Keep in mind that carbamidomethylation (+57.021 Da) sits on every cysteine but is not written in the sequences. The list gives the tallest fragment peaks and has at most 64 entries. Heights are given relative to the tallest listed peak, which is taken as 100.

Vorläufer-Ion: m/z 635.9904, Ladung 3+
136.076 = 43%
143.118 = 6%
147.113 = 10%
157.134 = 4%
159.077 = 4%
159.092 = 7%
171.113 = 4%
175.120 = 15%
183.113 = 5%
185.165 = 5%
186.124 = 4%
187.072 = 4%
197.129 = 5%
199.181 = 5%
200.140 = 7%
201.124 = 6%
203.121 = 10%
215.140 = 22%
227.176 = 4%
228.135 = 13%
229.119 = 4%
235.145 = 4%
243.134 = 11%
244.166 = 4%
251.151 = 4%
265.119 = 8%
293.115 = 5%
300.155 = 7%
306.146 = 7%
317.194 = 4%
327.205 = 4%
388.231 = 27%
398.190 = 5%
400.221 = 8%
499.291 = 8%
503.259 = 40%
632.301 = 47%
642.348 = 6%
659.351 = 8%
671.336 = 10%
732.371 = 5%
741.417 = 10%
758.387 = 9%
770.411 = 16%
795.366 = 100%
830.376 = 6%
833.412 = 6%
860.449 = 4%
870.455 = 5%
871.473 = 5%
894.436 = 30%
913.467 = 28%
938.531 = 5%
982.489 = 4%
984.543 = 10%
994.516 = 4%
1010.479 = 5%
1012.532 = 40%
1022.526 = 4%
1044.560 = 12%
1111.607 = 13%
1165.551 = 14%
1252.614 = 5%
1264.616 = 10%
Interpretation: LEN(+0.98)GKVVGDVVYEDAAAR 0.95
Elemental formula: C82H132N22O30; Calculated mass: 1904.9480 Da; Error: +0.7 ppm; Intensity explained: 68%; Backbone bonds with an ion: 11 of 17; Protein: Bifunctional protein FolD (folD, A0A427KPL3); Protein positions: 235-252; Taxon: Enterobacter cloacae; Order not fixed by the main ion series: L1-E2, N3-V6, G8-D9
Peak assignments: 136.08 [immonium Y], 159.08 [internal DA-CO], 175.12 [y1], 186.12 [internal GK], 187.07 [internal DA], 215.14 [a2], 243.13 [b2], 265.12 [internal YE-CO], 293.12 [internal YE], 317.19 [y3], 388.23 [y4], 398.19 [y7 2+], 400.22 [internal N(+0.98)GKV], 503.26 [y5], 632.30 [y6], 642.35 [b6], 741.42 [b7], 795.37 [y7], 894.44 [y8], 913.47 [b9], 984.54 [a10], 994.52 [b10-H2O], 1012.53 [b10], 1111.61 [b11], 1165.55 [y11], 1264.62 [y12]

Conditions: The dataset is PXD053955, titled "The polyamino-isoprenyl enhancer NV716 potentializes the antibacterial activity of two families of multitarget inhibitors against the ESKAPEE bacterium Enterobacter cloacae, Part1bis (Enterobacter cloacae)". Source organism: Enterobacter cloacae. Recorded for this sample: strain: ATCC 23355; material: cell lysate; extract: streptavidin enrichment of click-labelled proteins. Proteolysis was carried out with trypsin. Mass spectrometer used: Q Exactive Plus. Where isotope peaks gave a fragment's charge, it was converted to its singly charged m/z.